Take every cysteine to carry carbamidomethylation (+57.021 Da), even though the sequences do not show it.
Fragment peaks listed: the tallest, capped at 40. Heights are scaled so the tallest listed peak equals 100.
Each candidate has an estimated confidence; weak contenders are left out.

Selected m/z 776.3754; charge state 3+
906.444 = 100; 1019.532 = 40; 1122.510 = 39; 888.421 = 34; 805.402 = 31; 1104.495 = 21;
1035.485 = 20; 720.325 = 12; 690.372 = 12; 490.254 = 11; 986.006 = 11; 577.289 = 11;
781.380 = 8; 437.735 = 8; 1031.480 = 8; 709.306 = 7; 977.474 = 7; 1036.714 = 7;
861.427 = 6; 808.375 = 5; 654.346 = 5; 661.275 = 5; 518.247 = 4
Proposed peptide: ADFKEEPAFSWITDLSDEVK (99%)
Modifications: none
Intensity explained: 76%
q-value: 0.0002
Observed mass: 2326.104 Da
Interpreted peaks:
490.254  y(4)
518.247  b(9)^2
577.289  y(5)
690.372  y(6)
720.325  b(6)
805.402  y(7)
888.421  b(8)
906.444  y(8)
1019.532  y(9)
1035.485  b(9)
1122.510  b(10)

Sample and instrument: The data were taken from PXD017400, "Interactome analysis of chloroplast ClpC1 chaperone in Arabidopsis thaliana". The specimen is from Arabidopsis thaliana. Sample conditions: material: rosette leaf, StrepTactin affinity eluate. The proteins underwent trypsin digestion. Mass spectrometer: Q Exactive.